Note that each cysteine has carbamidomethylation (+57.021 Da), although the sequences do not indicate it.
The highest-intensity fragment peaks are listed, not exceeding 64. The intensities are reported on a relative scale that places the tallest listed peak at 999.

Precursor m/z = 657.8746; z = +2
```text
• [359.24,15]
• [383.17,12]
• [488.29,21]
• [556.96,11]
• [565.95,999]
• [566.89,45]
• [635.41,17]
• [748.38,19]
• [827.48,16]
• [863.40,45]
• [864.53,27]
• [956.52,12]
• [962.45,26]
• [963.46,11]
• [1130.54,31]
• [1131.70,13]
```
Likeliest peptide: ALPAVDLFEALR, firm
Mods: none
Chemical formula: C61H99N15O17
Precursor mass error: +0.2 ppm
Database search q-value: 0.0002
Species: Trypanosoma cruzi
Precursor neutral mass: 1313.735 Da
Residues the ladder does not order: A1-L2, P3-A4, D6-L7, A10-R12
Peaks accounted for:
359.24 y3
488.29 y4
635.41 y5
863.40 y7
962.45 y8
1130.54 y10
565.95 y10++
827.48 b8
956.52 b9
864.53 y7 13C
963.46 y8 13C
1131.70 y10 13C

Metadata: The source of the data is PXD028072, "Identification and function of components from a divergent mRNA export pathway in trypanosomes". The origin of the sample is Trypanosoma cruzi Dm28c. The study looks for protein interactors of the mRNA export factors TcSub2 and TceIF4AIII in Trypanosoma cruzi, to find new parts of the trypanosome mRNA maturation and export machinery. Each bait purification is paired with a wild-type control purification. Experimental condition: strain: Dm28c; genotype: wild type. The digesting enzyme was trypsin. Run on LTQ Orbitrap XL ETD. The fragment scans are low resolution (about ±0.5 m/z).